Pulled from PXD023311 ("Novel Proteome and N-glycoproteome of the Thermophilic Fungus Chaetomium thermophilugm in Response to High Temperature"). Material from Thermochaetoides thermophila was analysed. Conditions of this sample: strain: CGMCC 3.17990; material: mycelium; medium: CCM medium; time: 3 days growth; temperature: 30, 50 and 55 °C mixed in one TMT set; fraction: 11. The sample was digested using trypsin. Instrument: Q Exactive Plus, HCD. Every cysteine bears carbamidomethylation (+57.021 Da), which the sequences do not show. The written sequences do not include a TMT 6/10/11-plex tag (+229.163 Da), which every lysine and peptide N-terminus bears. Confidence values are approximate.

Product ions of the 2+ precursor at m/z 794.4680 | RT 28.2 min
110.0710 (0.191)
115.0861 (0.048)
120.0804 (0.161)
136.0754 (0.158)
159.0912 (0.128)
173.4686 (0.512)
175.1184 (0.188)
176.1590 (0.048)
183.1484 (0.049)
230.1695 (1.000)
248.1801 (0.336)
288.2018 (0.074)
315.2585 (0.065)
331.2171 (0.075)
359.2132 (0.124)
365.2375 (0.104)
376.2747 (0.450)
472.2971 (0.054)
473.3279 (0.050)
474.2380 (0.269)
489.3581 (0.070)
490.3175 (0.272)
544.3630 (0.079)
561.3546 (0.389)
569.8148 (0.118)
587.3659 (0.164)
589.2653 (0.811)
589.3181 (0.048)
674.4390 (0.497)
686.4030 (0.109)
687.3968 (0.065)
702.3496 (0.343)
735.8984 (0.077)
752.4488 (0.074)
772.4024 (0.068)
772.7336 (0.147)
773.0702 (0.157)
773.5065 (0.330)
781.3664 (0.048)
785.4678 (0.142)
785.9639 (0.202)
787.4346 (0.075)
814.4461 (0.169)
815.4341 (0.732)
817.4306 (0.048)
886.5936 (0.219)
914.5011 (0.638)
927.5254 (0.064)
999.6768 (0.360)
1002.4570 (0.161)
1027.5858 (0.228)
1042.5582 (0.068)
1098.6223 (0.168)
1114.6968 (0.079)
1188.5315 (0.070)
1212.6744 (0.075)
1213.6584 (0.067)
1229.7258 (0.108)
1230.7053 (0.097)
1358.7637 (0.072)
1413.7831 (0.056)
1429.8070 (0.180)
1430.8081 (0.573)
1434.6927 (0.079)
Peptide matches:
* EDDLLVLANK (99%)
PTMs: only the fixed ones
Formula: C65[13C]8H124N14[15N]2O22
Mass error: -4.5 ppm
Intensity explained: 60%
Backbone bonds with an ion: 9 of 9
From protein: MYND-type domain-containing protein (CTHT_0018760, G0S2W8)
Precursor neutral mass: 1586.921 Da
Labelled peaks:
230.17,cleaved tag
589.27,b3
815.43,b5
914.50,b6
674.44,y4
376.27,y1
561.35,y3
999.68,y7
702.35,b4
773.51,y5
490.32,y2
474.24,b2
1027.59,b7
886.59,y6
785.96,precursor-NH3^2+
1098.62,b8
785.47,precursor-H2O^2+
359.21,b1
1229.73,y9
1114.70,y8
331.22,a1
787.43,a5
1212.67,b9